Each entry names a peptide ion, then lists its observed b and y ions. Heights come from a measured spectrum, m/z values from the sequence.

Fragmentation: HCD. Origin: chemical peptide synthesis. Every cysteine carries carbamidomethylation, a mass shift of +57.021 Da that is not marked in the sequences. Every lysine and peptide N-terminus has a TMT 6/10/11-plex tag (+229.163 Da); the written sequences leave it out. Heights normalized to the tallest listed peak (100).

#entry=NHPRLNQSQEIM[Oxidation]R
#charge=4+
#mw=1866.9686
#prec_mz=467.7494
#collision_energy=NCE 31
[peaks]
481.2720	100 = b2
545.3094	99 = b7++
564.2810	64 = y4
588.8254	56 = b8++
363.8753	44 = b7+++
435.2384	42 = y3
392.8860	33 = b8+++
692.3396	28 = y5
322.1544	25 = y2
652.8547	22 = b9++
344.2131	20 = b1
241.1397	18 = b2++
565.2929	17 = b12+++
175.1190	15 = y1
717.3760	12 = b10++
321.1891	10 = b6+++
367.7166	8 = b4++
694.3592	7 = y11++
779.3716	7 = y6
218.1228	4 = y3++
435.5722	4 = b9+++
478.5864	3 = b10+++
346.6734	2 = y5++
//

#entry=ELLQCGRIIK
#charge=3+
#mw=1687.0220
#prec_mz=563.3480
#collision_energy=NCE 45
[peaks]
472.2969	100 = b2
359.2128	80 = b1
376.2757	76 = y1
585.3809	68 = b3
489.3598	56 = y2
713.4395	34 = b4
602.4438	29 = y3
543.8000	17 = b7++
665.4155	15 = y9++
930.4916	15 = b6
379.7761	5 = y4++
408.2869	5 = y5++
552.3315	5 = y7++
815.5665	5 = y5
873.4702	5 = b5
975.5971	5 = y6
1103.6556	5 = y7
608.8735	2 = y8++
656.8841	2 = b9++
1216.7397	2 = y8
1312.7609	2 = b9
//

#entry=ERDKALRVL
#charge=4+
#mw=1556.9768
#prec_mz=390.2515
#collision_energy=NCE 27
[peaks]
464.8289	100 = y6++
315.6741	85 = b3++
500.3555	60 = y4
571.3926	58 = y5
353.5501	51 = b5+++
522.3423	51 = y7++
132.1019	36 = y1
258.1606	33 = b2++
387.2714	33 = y3
400.5977	33 = y8+++
329.8711	22 = b4+++
359.2128	20 = b1
443.2785	20 = b7+++
231.1703	13 = y2
//